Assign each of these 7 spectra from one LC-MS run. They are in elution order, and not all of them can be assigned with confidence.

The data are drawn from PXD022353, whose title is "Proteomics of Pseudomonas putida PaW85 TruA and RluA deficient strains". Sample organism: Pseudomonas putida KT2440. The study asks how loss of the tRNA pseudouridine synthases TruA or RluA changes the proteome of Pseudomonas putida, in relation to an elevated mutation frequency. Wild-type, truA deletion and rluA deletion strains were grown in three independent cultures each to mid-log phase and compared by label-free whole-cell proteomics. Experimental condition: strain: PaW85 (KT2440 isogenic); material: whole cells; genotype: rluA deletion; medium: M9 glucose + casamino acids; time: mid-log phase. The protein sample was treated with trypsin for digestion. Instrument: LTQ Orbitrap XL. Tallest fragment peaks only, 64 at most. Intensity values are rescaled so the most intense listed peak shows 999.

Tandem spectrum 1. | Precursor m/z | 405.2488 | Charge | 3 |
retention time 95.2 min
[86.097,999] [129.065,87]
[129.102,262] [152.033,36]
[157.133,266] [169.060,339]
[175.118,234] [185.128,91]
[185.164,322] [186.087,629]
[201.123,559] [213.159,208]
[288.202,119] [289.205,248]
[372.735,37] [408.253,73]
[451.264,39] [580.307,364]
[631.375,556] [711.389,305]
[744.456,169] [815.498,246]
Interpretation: GQVLAIGGLKEK isolated at M+1
Confidence: 90%
Alternative assignments: n/a
Formula: C54H97N15O16 | Theoretical neutral mass: 1211.7238 Da | Share of listed intensity explained: 68%
Annotated peaks: 631.375 y6, 744.456 y7 +I, 372.735 y7^2, 815.498 y8 +A, 408.253 y8^2, 186.087 b2 +GQ, 129.102 y1-18, 169.060 b2-17, 451.264 b5-18, 157.133 int(LA-28), 185.128 int(LA), 185.164 int(VL-28), 213.159 int(VL), 86.097 imm L/I

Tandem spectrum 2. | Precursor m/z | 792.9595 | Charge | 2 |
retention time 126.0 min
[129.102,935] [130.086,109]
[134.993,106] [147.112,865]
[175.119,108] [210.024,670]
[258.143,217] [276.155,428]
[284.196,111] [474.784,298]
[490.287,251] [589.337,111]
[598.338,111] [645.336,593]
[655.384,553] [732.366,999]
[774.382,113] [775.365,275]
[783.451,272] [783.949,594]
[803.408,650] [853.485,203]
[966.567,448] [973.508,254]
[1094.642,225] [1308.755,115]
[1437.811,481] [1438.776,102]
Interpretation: RLSLANPTIQTLEK isolated at M+1
Confidence: 70%
Alternative assignments: RLSLANPTIQTIEK isolated at M+1 25%
The sequence fits with Ile and with Leu.
Annotated peaks (best match): 147.112 y1 +K, 276.155 y2 +E, 490.287 y4 +TL, 655.384 b6, 853.485 b8 +PT, 966.567 b9 +I, 1094.642 b10 +Q, 598.338 b11^2 +T, 1308.755 b12 +L, 1437.811 b13 +E, 129.102 y1-18, 130.086 y1-17, 258.143 y2-18, 474.784 b9-18^2, 589.337 b11-18^2, 783.451 precursor-18^2, 783.949 precursor-17^2

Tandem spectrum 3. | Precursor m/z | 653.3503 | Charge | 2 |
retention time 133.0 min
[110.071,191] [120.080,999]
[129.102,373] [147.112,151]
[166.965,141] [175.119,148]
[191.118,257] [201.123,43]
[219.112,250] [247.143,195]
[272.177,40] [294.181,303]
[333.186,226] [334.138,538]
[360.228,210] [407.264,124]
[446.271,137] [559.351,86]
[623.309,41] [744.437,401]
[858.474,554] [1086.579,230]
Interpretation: FADLNGQLIASR isolated at M+1
Confidence: 99%
Alternative assignments: n/a
Formula: C57H93N17O18 | Theoretical neutral mass: 1303.6884 Da | Share of listed intensity explained: 68%
Annotated peaks: 175.119 y1 +R, 333.186 y3 +AS, 446.271 y4 +I, 559.351 y5 +L, 744.437 y7 +GQ, 858.474 y8 +N, 1086.579 y10 +DL, 219.112 b2 +FA, 334.138 b3 +D, 191.118 a2, 120.080 imm F

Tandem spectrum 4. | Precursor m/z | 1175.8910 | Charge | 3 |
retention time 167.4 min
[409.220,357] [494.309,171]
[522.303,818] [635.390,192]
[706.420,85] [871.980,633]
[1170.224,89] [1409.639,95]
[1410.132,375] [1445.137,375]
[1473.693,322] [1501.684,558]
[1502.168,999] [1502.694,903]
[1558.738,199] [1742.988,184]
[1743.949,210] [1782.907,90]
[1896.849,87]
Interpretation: VATHILAYEDDSNVVFFEGNYTEYEADRKK isolated at M+2
Confidence: 55%
Alternative assignments: n/a
Annotated peaks: 1473.693 y12, 1896.849 y15 +FFE, 1409.639 y23^2, 1445.137 y24^2 +A, 1501.684 y25^2 +L, 409.220 b4, 522.303 b5 +I, 635.390 b6 +L, 706.420 b7 +A, 494.309 a5, 1410.132 y23^2 M+1

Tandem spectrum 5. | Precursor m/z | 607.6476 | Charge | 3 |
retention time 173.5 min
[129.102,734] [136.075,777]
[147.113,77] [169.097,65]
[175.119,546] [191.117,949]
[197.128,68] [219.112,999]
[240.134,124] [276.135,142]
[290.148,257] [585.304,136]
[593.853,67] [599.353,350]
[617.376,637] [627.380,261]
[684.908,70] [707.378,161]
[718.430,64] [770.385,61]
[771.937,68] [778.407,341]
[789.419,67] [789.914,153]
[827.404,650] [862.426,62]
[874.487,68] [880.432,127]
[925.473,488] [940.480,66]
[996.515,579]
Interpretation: EKLPDPAELGNAGSFFK isolated at M+1
Confidence: 90%
Alternative assignments: n/a
Formula: C83H126N20O26 | Theoretical neutral mass: 1818.9152 Da | Share of listed intensity explained: 22%
Annotated peaks: 147.113 y1 +K, 585.304 y5, 770.385 y7 +NA, 827.404 y8 +G, 940.480 y9 +L, 880.432 b8, 129.102 y1-18, 240.134 b2-18, 862.426 b8-18

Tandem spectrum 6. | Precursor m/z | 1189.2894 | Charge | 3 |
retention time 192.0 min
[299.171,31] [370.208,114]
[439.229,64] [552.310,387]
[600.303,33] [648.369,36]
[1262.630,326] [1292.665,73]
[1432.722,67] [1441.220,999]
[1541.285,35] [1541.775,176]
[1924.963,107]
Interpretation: LANALSIPFIPADTSKPGYTVDHSGNLAIVGPDGR isolated at M+2
Confidence: 60%
Alternative assignments: n/a
Annotated peaks: 600.303 y6, 1292.665 y13, 1924.963 y19, 1262.630 y25^2, 1441.220 y28^2 +PFI, 1541.285 y30^2 +SI, 299.171 b3 +LAN, 370.208 b4 +A, 1432.722 y28-17^2, 552.310 b6-18, 1541.775 y30^2 M+1

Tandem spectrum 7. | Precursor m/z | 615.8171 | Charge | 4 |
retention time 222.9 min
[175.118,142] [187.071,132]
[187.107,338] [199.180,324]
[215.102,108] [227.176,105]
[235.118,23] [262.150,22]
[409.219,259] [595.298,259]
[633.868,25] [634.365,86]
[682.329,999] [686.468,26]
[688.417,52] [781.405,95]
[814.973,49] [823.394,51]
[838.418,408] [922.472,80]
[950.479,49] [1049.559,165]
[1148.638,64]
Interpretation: LLDSGVEHVVVSAGEQGVSWFSR isolated at M+2
Confidence: 99%
Alternative assignments: n/a
Formula: C109H168N30O35 | Theoretical neutral mass: 2457.2288 Da | Share of listed intensity explained: 86%
Annotated peaks: 175.118 y1 +R, 262.150 y2 +S, 409.219 y3 +F, 595.298 y4 +W, 682.329 y5 +S, 781.405 y6 +V, 838.418 y7 +G, 227.176 b2 +LL, 1049.559 b10, 1148.638 b11 +V, 199.180 a2, 187.071 int(GE), 187.107 int(VS)